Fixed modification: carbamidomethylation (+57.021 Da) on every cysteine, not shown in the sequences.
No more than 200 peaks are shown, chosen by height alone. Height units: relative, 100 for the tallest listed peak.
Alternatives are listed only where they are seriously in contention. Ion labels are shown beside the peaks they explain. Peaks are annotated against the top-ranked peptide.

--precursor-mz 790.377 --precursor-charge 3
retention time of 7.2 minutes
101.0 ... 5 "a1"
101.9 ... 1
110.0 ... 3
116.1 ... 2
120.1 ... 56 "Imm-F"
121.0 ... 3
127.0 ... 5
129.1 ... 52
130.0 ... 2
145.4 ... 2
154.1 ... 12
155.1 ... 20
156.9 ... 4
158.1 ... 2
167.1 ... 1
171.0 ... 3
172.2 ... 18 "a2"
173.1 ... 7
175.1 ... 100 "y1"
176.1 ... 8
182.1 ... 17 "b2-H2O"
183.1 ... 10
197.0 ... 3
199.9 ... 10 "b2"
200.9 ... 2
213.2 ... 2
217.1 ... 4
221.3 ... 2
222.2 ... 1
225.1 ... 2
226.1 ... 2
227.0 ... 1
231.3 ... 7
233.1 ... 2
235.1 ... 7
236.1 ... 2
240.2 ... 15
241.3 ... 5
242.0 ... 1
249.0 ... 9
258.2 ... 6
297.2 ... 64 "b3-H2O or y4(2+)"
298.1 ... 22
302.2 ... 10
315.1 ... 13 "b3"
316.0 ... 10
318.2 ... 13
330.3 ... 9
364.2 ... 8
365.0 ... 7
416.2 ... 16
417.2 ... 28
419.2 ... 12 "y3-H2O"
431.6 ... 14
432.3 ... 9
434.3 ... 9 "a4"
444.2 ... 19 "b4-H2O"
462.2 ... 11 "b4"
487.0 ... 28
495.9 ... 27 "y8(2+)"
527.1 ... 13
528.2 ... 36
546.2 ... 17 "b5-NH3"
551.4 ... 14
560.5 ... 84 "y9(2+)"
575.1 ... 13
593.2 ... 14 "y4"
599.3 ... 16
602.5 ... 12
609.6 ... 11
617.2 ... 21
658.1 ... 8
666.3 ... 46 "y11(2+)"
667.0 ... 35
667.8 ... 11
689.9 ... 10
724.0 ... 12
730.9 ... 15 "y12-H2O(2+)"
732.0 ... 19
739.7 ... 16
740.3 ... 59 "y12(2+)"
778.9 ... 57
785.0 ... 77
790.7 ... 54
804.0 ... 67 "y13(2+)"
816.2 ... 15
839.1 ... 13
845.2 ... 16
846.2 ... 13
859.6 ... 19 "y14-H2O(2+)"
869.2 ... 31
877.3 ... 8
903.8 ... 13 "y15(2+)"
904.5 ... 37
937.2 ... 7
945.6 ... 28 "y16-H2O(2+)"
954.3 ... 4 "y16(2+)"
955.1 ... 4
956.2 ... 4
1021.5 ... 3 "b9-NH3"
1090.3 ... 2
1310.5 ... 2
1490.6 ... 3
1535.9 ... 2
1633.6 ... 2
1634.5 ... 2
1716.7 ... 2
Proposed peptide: QADFTAEKFPDEKPGDRFDR
Estimated confidence: very high, 99%
Formula: C104H153N29O35
Theoretical neutral mass: 2368.1084 Da
Cleavages seen: 11 of 19
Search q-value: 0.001

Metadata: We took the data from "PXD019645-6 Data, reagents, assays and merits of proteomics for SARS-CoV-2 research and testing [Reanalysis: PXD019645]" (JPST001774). Digested with trypsin. The mass spectrometer used for acquisition was Orbitrap Fusion Lumos. MS2 resolution: low (0.5 m/z tolerance).